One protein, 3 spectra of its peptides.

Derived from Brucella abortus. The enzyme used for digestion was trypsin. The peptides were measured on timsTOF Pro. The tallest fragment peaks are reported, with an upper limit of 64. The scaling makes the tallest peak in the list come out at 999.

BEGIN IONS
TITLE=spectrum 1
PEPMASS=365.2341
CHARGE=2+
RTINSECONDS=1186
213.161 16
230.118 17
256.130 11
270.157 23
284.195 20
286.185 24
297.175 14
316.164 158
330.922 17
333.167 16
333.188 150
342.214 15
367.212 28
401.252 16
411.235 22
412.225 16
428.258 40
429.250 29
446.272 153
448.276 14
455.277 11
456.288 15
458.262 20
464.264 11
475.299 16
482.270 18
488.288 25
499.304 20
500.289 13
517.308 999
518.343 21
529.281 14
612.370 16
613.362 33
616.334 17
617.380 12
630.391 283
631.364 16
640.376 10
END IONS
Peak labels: b2 = 213.161 | b3 = 284.195 | y3-NH3 = 316.164 | y3 = 333.188 | y4-H2O = 428.258 | y4-NH3 = 429.250 | y4 = 446.272 | y5-H2O = 499.304 | y5 = 517.308 | y6-NH3 = 613.362 | y6 = 630.391
Suggested sequence: VIALTGR
Probability correct: 99%

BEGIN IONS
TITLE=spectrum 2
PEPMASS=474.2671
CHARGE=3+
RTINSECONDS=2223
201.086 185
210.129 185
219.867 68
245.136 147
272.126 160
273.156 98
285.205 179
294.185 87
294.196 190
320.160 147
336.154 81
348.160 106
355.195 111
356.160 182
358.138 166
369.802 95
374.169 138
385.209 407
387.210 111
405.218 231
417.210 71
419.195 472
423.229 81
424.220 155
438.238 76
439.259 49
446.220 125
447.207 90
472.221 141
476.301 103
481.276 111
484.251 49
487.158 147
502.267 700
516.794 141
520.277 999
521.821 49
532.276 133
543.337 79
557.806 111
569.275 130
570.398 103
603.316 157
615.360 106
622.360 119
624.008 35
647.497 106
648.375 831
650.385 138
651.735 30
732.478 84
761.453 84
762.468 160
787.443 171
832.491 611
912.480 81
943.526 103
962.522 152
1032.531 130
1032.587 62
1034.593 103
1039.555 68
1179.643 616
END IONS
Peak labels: int. AEA = 272.126 | y2 = 294.185 | int. FAE = 348.160 | int. AEAL = 385.209 | y3-H2O = 405.218 | int. AFAE = 419.195 | y3 = 423.229 | y8^2 = 481.276 | y4-H2O = 502.267 | y9^2 = 516.794 | y4 = 520.277 | y5 = 648.375 | y6 = 761.453 | y7 = 832.491 | y8-H2O = 943.526 | y9 = 1032.587 | y10 = 1179.643
Suggested sequence: AVAFAEALKPEFK
Probability correct: 99%

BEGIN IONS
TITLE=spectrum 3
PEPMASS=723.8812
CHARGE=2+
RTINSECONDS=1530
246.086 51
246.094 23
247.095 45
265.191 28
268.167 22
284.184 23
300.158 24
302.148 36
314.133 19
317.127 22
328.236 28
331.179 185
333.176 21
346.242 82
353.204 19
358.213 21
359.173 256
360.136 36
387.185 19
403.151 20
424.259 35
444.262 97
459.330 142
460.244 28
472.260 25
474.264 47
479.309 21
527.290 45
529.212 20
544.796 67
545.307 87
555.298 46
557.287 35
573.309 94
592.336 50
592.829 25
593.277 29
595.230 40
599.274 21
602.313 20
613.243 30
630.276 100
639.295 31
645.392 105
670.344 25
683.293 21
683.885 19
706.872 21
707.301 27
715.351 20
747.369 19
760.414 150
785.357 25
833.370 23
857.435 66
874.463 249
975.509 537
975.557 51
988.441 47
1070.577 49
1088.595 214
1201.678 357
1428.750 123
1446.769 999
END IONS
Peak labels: b3 = 246.094 | y3-H2O = 328.236 | a4 = 331.179 | y3 = 346.242 | int. MIL = 358.213 | b4 = 359.173 | a5 = 444.262 | y4 = 459.330 | b5 = 472.260 | y10^2 = 544.796 | b6-H2O = 555.298 | b6 = 573.309 | y11-H2O^2 = 592.336 | y11-NH3^2 = 592.829 | y6 = 645.392 | y7 = 760.414 | b8-NH3 = 785.357 | y8-NH3 = 857.435 | y8 = 874.463 | y9 = 975.509 | b10 = 988.441 | y10-H2O = 1070.577 | y10 = 1088.595 | y11 = 1201.678 | parent = 1446.769
Suggested sequence: GGMILTNDADIAKK
Probability correct: 99%

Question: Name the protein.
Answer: Serine hydroxymethyltransferase (glyA, Q57DY5).

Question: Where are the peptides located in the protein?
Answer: GGMILTNDADIAKK (249-262), AVAFAEALKPEFK (284-296), VIALTGR (424-430).

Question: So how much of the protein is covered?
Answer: In residues: 34 of 438, or 8%.